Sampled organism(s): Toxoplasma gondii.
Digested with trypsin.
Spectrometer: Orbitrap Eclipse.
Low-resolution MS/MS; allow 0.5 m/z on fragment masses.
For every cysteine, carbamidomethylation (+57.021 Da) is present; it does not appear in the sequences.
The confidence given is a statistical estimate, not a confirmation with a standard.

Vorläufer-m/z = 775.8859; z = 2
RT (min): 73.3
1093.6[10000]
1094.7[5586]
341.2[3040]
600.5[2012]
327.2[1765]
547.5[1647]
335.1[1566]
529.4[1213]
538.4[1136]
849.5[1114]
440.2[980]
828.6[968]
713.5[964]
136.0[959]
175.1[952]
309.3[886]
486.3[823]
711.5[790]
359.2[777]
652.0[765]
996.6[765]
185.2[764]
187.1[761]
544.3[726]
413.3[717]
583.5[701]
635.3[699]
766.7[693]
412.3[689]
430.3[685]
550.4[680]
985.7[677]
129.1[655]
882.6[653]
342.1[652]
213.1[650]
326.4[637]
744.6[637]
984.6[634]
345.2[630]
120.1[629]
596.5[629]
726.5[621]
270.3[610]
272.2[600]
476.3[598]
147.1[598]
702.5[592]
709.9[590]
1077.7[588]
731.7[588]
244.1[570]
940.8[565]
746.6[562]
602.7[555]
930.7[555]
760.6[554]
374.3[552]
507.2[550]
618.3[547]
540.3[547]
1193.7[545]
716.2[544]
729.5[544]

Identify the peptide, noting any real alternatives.
TGLSVPFTLQGDCR (confidence 0.99)

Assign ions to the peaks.
y1 at 175.1, y2 at 335.1, y4 at 507.2, y5 at 635.3, y7 at 849.5, y8 at 996.6, y9 at 1093.6, y9(2+) at 547.5, b3 at 272.2, b4 at 359.2, b7 at 702.5, y5-NH3 at 618.3, b4-H2O at 341.2, b5-H2O at 440.2, a3 at 244.1, a5 at 430.3, y9-H2O(2+) or b6-NH3 at 538.4, F immonium at 120.1, y9 isotope at 1094.7

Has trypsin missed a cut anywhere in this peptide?
No missed cleavages.

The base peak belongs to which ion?
The peak at m/z 1093.6 is y9: the last 9 residues (PFTLQGDCR), charge 1+.

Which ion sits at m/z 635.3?
Peak at m/z 635.3, assigned y5: the last 5 residues (QGDCR), charge 1+.